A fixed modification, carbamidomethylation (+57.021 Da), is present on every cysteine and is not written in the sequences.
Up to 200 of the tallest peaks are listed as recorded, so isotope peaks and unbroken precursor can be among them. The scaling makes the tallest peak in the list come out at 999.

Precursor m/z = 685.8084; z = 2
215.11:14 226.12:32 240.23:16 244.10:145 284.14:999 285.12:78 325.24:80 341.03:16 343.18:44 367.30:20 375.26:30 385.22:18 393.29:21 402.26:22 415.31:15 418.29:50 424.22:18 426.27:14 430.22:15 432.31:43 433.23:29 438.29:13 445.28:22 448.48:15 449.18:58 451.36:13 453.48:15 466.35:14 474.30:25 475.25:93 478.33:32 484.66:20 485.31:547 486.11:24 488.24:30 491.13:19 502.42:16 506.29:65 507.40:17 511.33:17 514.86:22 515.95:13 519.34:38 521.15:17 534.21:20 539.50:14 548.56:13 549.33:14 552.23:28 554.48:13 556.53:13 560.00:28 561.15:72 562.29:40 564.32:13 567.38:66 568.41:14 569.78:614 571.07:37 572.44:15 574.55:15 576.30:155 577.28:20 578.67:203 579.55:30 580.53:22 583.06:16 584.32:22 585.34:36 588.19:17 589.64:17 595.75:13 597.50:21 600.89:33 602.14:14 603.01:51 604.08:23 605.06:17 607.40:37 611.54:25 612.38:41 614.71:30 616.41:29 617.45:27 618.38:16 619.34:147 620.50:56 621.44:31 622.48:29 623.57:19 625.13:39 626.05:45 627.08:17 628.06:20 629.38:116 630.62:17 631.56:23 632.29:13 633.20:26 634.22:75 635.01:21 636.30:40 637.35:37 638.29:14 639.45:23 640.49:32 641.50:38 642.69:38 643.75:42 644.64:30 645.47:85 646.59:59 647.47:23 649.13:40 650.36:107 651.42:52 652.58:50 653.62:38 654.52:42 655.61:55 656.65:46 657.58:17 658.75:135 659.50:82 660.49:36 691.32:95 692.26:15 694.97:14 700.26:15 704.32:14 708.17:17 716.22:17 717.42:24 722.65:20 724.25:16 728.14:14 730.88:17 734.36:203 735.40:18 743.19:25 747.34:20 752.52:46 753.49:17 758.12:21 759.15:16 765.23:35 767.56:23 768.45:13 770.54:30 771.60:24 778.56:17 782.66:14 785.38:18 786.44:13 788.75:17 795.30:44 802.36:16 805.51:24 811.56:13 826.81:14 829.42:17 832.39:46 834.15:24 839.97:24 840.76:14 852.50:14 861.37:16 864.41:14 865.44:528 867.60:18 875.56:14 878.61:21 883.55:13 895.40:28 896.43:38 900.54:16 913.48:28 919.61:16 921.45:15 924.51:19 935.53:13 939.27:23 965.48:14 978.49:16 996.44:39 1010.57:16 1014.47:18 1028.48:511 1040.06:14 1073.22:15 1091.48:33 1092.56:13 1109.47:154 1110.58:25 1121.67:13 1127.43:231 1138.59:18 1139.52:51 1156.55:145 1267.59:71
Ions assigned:
y2	244.10
y5	562.29
y7	734.36
y8	865.44
y9	1028.48
y10	1156.55
y10²⁺	578.67
y11²⁺	629.38
b3	343.18
b4	506.29
b10	1127.43
y10-NH3	1139.52
y10-H2O²⁺	569.78
b3-H2O	325.24
b4-H2O	488.24
b10-H2O	1109.47
a4	478.33
y6 or b5-H2O	619.34
b4 13C	507.40
y7 13C	735.40
b10-H2O 13C	1110.58
Hits:
1) LTQYMDGNGM[Oxidation]PK 0.85
2) LTQYM[Oxidation]DGNGMPK 0.10
Molecular formula: C57H91N15O20S2 | Monoisotopic mass: 1369.6006 Da | Precursor error: +1.2 ppm | Matched intensity: 34% | Bonds covered: 7 of 11 | Protein match: Calcium/calmodulin-dependent protein kinase type II subunit delta (Camk2d, P15791) | Protein positions: 468-479 | Residues the ladder does not order: D6-G7, N8-M10, P11-K12

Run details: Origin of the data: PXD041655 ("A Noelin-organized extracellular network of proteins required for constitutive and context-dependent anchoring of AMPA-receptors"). Species in the dataset: Mus musculus and Rattus norvegicus. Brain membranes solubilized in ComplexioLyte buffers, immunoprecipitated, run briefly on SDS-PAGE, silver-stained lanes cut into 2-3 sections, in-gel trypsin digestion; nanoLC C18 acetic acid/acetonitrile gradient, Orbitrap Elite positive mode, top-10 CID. Digestion of the proteins employed trypsin. Fragmentation = CID. MS2 resolution: low (0.5 m/z tolerance).